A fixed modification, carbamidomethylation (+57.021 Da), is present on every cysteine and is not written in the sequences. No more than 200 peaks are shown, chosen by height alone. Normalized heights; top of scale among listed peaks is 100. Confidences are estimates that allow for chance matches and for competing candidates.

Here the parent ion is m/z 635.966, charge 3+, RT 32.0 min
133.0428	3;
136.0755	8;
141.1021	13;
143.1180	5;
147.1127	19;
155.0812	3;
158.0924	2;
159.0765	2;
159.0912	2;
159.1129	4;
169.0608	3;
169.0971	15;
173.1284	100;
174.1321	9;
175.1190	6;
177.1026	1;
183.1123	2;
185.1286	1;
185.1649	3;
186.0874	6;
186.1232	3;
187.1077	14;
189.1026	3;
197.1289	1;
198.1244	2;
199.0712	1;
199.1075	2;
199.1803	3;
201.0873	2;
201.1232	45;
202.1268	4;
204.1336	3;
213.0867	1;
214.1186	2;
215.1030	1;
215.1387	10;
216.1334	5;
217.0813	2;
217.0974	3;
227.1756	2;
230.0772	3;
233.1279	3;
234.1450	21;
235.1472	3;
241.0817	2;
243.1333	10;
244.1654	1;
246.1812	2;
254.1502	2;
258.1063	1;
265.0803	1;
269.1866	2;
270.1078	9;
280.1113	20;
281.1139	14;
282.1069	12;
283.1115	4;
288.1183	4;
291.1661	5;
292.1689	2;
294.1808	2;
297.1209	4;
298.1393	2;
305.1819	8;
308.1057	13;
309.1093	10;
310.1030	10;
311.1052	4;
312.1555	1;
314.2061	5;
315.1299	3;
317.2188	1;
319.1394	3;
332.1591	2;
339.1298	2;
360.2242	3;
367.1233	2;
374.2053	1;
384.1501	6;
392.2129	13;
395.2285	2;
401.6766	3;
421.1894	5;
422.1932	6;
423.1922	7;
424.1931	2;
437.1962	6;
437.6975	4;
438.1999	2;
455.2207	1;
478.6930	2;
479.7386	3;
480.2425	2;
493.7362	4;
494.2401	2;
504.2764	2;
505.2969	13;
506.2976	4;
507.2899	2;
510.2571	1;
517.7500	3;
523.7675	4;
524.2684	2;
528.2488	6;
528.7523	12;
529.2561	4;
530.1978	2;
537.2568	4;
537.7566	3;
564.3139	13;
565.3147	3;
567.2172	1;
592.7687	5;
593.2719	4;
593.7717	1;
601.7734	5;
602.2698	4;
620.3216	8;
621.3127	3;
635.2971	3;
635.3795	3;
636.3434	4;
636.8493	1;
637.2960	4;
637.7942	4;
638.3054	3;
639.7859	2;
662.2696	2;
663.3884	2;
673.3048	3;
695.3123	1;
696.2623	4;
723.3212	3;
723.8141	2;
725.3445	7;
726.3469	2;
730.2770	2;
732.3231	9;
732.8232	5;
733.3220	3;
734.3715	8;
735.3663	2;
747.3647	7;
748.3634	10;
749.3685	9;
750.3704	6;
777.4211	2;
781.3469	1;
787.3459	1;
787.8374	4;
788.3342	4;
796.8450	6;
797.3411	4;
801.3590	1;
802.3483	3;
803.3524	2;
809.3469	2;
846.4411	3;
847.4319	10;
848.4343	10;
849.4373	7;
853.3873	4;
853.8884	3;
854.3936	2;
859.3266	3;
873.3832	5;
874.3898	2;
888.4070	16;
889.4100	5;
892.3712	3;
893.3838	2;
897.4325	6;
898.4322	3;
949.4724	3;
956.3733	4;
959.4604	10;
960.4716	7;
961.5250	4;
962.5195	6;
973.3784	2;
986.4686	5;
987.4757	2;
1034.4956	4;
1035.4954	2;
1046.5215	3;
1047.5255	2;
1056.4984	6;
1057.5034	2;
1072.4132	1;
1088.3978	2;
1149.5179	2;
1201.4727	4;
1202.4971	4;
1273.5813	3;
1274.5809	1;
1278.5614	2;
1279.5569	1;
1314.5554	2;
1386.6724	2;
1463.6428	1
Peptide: SLLEGQEDHYNN(deam)LSASK
Match confidence: strong
Share of listed intensity explained: 40% | Bonds covered: 14 of 16 | From protein: Keratin, type I cytoskeletal 19 (KRT19, P08727) | Species: Homo sapiens | Observed mass: 1904.876 Da | Order not fixed by the main ion series: S1-L2, G5-Q6
Explained peaks:
mz,ion
173.1284,a2
201.1232,b2
234.1450,y2
147.1127,y1
392.2129,y4
505.2969,y5
215.1387,LE-CO internal
243.1333,LE internal
732.3231,y13++
174.1321,a2 isotope
620.3216,y6
136.0755,immonium Y
734.3715,y7
305.1819,y3
897.4325,y8
796.8450,y14++
186.0874,GQ internal
314.2061,b3
732.8232,y13++ isotope
216.1334,y2-H2O
787.8374,y14-H2O++
297.1209,EGQ-H2O internal
1034.4956,y9
853.3873,y15++
202.1268,b2 isotope
506.2976,y5 isotope
797.3411,y14++ isotope
788.3342,y14-H2O++ isotope
199.1803,LL-CO internal
898.4322,y8 isotope
733.3220,y13++ 2nd isotope
235.1472,y2 isotope
853.8884,y15++ isotope
517.7500,y9++
315.1299,EGQ internal
230.0772,NN(deam) internal
723.3212,y13-H2O++
1149.5179,y10
183.1123,b2-H2O
723.8141,y13-NH3++
1278.5614,y11
639.7859,y11++
227.1756,LL internal
854.3936,y15++ 2nd isotope
1035.4954,y9 isotope
158.0924,GQ-CO internal
159.0765,SA internal
530.1978,DHYN internal
801.3590,b14++
374.2053,y4-H2O
1279.5569,y11 isotope
258.1063,QE internal
1463.6428,y13

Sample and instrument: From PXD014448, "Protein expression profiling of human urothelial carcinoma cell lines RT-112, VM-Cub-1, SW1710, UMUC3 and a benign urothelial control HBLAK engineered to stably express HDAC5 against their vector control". Organism of origin: Homo sapiens. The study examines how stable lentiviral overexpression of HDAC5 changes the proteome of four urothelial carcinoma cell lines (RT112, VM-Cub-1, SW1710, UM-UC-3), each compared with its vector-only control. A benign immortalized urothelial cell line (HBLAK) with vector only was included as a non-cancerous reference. Conditions of this sample: strain: VM-CUB-1; material: cultured cells; genotype: empty vector control; health: urothelial carcinoma; medium: DMEM GlutaMAX with 10% fetal calf serum. The digestion used trypsin. The mass spectrometer used was Q Exactive, with HCD as the fragmentation method.